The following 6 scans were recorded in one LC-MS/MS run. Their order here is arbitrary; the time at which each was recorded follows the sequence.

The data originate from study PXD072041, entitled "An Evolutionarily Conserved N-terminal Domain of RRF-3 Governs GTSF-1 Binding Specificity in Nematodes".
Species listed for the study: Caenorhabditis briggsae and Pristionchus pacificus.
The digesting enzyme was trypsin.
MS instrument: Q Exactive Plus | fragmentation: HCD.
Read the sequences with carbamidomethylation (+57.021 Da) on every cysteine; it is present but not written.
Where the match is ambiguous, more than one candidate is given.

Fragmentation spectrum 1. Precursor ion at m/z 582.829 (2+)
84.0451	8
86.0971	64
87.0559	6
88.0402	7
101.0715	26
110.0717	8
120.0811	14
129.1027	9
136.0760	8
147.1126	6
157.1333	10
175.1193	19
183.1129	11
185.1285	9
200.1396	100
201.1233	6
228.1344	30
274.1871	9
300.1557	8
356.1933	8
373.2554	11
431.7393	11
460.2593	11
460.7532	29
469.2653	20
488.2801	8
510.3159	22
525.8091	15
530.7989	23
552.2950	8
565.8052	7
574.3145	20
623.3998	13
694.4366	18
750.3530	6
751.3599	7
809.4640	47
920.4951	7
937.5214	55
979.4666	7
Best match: NLQDALHVVR
Certainty: 99%
Competing matches: -
What each peak is:
mz,ion
84.05,immonium Q-NH3
86.10,immonium L/I
87.06,a1
88.04,immonium D
101.07,immonium Q
110.07,immonium H
157.13,int(AL-CO)
175.12,y1
185.13,int(AL)
200.14,a2
228.13,b2
274.19,y2
300.16,int(DAL)
356.19,b3
373.26,y3
460.26,y8-H2O^2
460.75,y8-NH3^2
469.27,y8^2
510.32,y4
525.81,y9^2
574.31,precursor-NH3^2
623.40,y5
694.44,y6
809.46,y7
920.50,y8-NH3
937.52,y8
Recorded at 63.0 min

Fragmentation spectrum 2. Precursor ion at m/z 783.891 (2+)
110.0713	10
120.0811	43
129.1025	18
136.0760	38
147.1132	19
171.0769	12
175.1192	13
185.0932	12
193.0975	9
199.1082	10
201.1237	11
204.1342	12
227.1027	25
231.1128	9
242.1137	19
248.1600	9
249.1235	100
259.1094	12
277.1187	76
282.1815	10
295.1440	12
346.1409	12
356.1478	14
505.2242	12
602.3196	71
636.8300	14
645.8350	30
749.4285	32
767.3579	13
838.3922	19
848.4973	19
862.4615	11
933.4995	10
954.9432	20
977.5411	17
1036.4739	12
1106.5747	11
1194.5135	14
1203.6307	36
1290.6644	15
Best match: EFSPEEVSAMVLTK
Certainty: 99%
Competing matches: -
What each peak is:
mz,ion
120.08,immonium F
129.10,y1-H2O
147.11,y1
185.09,int(SP)
199.11,int(PE-CO)
227.10,int(PE)
248.16,y2
249.12,a2
259.11,b2-H2O
277.12,b2
346.14,b3-H2O
356.15,int(PEE)
602.32,y11^2
636.83,y12-H2O^2
645.84,y12^2
749.43,y7
848.50,y8
977.54,y9
1106.57,y10
1203.63,y11
1290.66,y12
Recorded at 85.8 min

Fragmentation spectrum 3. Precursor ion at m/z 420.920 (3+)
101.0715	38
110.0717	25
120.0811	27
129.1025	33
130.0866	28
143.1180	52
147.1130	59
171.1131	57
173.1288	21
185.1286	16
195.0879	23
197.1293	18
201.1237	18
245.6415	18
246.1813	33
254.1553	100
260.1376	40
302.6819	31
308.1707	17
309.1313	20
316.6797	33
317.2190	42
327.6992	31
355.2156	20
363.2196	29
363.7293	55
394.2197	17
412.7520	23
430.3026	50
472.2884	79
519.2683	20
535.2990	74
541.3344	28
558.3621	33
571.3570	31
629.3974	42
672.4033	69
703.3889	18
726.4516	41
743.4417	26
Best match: IGHNLPAQIAVK
Certainty: 99%
Competing matches: -
What each peak is:
mz,ion
101.07,immonium Q
110.07,immonium H
129.10,y1-H2O
130.09,y1-NH3
143.12,a2
147.11,y1
171.11,b2
185.13,int(IA)
195.09,int(GH)
246.18,y2
308.17,b3
309.13,int(GHN)
316.68,b6^2
317.22,y3
355.22,y7-NH3^2
363.73,y7^2
430.30,y4
535.30,b5
541.33,y5-NH3
558.36,y5
629.40,y6
703.39,b7
726.45,y7
Recorded at 51.9 min

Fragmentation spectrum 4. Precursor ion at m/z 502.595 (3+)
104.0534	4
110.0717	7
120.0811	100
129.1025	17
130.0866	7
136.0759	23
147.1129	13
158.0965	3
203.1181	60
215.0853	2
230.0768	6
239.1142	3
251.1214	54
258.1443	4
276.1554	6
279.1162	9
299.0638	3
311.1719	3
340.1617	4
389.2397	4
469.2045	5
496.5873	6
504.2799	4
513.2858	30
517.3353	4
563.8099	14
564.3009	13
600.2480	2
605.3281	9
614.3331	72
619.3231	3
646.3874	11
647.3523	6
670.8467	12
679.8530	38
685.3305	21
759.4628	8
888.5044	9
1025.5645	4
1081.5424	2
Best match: FMTTHEIEKLEK
Certainty: 99%
Competing matches: -
What each peak is:
mz,ion
104.05,immonium M
110.07,immonium H
120.08,immonium F
129.10,y1-H2O
130.09,y1-NH3
147.11,y1
239.11,int(TH)
251.12,a2
258.14,y2-H2O
276.16,y2
279.12,b2
340.16,int(TTH)
389.24,y3
469.20,int(TTHE)
496.59,precursor-H2O^3
504.28,y8-H2O^2
513.29,y8^2
517.34,y4
563.81,y9^2
605.33,y10-H2O^2
614.33,y10^2
670.85,y11-H2O^2
679.85,y11^2
759.46,y6
888.50,y7
1025.56,y8
Recorded at 52.3 min

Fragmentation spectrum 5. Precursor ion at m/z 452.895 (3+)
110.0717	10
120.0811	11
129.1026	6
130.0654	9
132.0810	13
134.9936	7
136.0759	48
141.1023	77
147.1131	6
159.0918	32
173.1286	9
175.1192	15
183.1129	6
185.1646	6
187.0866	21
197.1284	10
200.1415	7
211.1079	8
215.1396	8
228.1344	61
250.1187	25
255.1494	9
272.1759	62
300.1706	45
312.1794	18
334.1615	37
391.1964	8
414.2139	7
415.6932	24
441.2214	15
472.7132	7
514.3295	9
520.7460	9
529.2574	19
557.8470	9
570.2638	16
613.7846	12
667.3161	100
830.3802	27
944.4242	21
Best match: LWLNYPEEHR
Certainty: 99%
Competing matches: -
What each peak is:
mz,ion
110.07,immonium H
136.08,immonium Y
159.09,immonium W
175.12,y1
200.14,int(LN-CO)
228.13,int(LN)
272.18,a2
300.17,b2
312.18,y2
334.16,y5^2
391.20,int(LNY)
414.21,int(WLN)
415.69,y6^2
441.22,y3
472.71,y7^2
520.75,y8-NH3^2
529.26,y8^2
570.26,y4
613.78,y9-NH3^2
667.32,y5
830.38,y6
944.42,y7
Recorded at 67.8 min

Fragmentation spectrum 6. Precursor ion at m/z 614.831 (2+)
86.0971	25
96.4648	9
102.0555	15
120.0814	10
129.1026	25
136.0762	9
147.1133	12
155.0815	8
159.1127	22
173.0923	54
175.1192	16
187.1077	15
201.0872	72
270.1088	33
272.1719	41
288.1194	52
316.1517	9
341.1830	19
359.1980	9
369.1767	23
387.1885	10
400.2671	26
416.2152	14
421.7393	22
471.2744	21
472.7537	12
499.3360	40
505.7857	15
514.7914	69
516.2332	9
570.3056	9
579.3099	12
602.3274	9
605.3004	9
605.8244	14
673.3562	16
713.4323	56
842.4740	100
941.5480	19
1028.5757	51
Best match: AESVEVDVKPR
Certainty: 99%
Competing matches: -
What each peak is:
mz,ion
102.06,immonium E
159.11,int(SV-CO)
173.09,a2
175.12,y1
187.11,int(SV)
201.09,b2
270.11,b3-H2O
272.17,y2
288.12,b3
316.15,int(ESV)
369.18,b4-H2O
387.19,b4
400.27,y3
421.74,y7^2
471.27,y8^2
499.34,y4
505.79,y9-H2O^2
514.79,y9^2
516.23,b5
570.31,y10-H2O^2
579.31,y10^2
605.82,precursor-H2O^2
713.43,y6
842.47,y7
941.55,y8
1028.58,y9
Recorded at 37.9 min